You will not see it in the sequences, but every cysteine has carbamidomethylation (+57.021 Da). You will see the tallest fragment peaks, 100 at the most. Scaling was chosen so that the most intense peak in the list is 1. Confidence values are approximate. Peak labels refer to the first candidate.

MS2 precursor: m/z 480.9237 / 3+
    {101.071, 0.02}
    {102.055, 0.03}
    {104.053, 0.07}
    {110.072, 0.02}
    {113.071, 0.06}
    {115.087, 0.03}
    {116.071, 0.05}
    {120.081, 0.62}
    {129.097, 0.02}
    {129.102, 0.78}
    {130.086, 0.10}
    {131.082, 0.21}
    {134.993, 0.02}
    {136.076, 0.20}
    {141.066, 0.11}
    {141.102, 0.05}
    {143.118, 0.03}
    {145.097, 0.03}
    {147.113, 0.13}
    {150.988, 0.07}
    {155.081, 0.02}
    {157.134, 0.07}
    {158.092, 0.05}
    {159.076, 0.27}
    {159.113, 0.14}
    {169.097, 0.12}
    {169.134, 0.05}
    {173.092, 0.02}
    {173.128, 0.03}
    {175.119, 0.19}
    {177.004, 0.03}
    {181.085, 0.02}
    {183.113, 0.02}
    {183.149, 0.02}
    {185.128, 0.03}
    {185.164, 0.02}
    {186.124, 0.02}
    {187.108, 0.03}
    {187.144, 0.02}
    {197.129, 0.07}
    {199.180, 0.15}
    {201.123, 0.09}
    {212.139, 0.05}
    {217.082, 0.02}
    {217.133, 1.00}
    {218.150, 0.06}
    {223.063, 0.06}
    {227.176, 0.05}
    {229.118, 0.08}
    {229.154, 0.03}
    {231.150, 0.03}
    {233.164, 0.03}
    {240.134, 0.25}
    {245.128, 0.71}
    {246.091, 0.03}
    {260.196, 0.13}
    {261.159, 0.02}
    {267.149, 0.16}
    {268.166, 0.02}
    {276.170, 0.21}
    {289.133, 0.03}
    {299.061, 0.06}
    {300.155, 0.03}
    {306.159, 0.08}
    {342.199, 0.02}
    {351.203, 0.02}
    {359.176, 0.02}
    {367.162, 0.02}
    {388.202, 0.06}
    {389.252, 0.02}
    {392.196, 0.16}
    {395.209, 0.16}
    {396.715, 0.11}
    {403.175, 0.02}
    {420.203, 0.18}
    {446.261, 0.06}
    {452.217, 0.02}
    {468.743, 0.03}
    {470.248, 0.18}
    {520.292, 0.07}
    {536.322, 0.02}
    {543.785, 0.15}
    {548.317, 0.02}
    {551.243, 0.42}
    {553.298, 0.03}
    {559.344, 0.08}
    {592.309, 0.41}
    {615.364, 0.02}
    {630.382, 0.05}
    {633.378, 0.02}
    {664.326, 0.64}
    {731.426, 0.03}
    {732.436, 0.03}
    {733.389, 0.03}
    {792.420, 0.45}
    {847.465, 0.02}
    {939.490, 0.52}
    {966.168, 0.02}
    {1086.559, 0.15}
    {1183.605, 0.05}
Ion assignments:
104.05: imm(M)
120.08: imm(F)
131.08: a2
141.07: b2-H2O
158.09: y1-NH3
159.08: b2
159.11: internal SV-CO
169.10: internal SV-H2O
169.13: internal VP-CO
175.12: y1
187.11: internal SV
197.13: internal VP
217.13: internal PF-CO
240.13: b3-H2O
245.13: internal PF
246.09: internal MN
276.17: internal FK
289.13: y2-NH3
306.16: y2
359.18: internal LMN
388.20: y6-NH3^2
389.25: internal FKL
392.20: internal PFF
395.21: y9^3
396.72: y6^2
403.18: y3-NH3
420.20: y3
470.25: y7^2
520.29: internal PFFK
536.32: internal FFKL
543.79: y8^2
551.24: y4
592.31: y9^2
633.38: internal PFFKL
664.33: y5
792.42: y6
939.49: y7
1086.56: y8
1183.61: y9
ID: ASVPFFKLMNMR
How sure: very strong
Molecular formula: C66H105N17O15S2 | Calculated monoisotopic mass: 1439.7417 Da | Share of listed intensity explained: 69% | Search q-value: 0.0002 | Organism: Roseburia intestinalis | Neutral mass: 1439.749 Da | Order not fixed by the main ion series: A1-S2
Another precursor seems to contribute: ILSEPAVTAIADIK (3+, m/z 480.95): y1 147.11, b2 227.18, y2 260.20, y4 446.26, y5 559.34, y6 630.38, y7 731.43

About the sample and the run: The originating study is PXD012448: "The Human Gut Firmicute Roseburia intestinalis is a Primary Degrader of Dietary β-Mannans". The sample was prepared from Roseburia intestinalis L1-82. Conditions of this sample: strain: L1-82; genome: PRJNA30005; medium: YCFA with 0.5% acetylated galactoglucomannan; time: mid-exponential phase. The digestion used trypsin. Mass spectrometer: Q Exactive. Fragmentation method: HCD.